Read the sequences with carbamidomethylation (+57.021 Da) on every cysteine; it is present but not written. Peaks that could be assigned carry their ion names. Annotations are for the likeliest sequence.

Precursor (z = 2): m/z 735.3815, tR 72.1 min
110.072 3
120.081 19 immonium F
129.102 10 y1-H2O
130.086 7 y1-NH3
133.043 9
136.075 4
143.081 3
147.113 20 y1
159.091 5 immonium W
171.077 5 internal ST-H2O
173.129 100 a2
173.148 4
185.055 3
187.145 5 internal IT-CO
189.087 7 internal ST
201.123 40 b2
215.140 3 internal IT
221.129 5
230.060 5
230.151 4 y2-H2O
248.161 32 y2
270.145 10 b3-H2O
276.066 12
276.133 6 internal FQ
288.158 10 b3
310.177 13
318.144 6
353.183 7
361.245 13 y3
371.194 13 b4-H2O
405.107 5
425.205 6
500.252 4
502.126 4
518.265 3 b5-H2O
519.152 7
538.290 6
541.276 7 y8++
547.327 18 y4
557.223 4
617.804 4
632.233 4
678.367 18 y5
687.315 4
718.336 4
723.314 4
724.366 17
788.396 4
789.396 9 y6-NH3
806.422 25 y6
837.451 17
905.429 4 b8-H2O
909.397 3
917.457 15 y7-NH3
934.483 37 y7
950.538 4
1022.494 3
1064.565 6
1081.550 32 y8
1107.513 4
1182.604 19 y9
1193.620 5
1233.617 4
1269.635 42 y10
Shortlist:
1. SLSTFQQMWITK: 99%
Mods: none
Molecular formula: C67H104N16O19S
Theoretical neutral mass: 1468.7384 Da
Share of listed intensity explained: 73%
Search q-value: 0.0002
Neutral mass: 1468.748 Da
Peptide ends: one end was not made by the enzyme
Order not fixed by the main ion series: S1-L2

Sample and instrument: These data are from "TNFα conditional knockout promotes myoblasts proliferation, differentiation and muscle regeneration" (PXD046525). Species: Mus musculus. The sample: material: primary myoblasts; genotype: floxed control (Tnf flox); time: 2 days differentiation; extract: cytoplasmic protein fraction. Protein cleavage by trypsin. MS2 spectra: HCD, acquired on Orbitrap Exploris 480.